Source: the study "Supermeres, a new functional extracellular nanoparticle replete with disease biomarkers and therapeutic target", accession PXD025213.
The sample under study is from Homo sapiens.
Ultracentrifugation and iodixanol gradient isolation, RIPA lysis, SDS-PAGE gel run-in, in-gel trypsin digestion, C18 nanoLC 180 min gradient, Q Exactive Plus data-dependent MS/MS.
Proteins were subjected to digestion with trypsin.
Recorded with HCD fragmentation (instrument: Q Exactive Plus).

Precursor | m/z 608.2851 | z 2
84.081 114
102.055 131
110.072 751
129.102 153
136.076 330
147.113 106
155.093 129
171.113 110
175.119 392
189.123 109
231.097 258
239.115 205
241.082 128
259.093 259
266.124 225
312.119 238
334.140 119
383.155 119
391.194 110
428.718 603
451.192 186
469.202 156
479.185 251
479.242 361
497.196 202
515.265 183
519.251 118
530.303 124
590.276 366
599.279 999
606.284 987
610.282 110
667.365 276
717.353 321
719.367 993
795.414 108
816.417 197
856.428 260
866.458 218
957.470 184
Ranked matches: {"EETHLSQSER": "confident"}
Modifications: none | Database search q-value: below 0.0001 | Protein: Proprotein convertase subtilisin/kexin type 9 (PCSK9, Q8NBP7) | Protein positions: 84-93 | Observed mass: 1214.556 Da
Annotation: 102.055 is a1, 110.072 is immonium H, 175.119 is y1, 231.097 is a2, 239.115 is internal TH, 241.082 is b2-H2O, 259.093 is b2, 391.194 is y3, 428.718 is y7++, 469.202 is a4, 479.185 is b4-H2O, 479.242 is y8++, 497.196 is b4, 519.251 is y4, 599.279 is p-H2O++, 606.284 is y5, 610.282 is b5, 719.367 is y6, 856.428 is y7, 957.470 is y8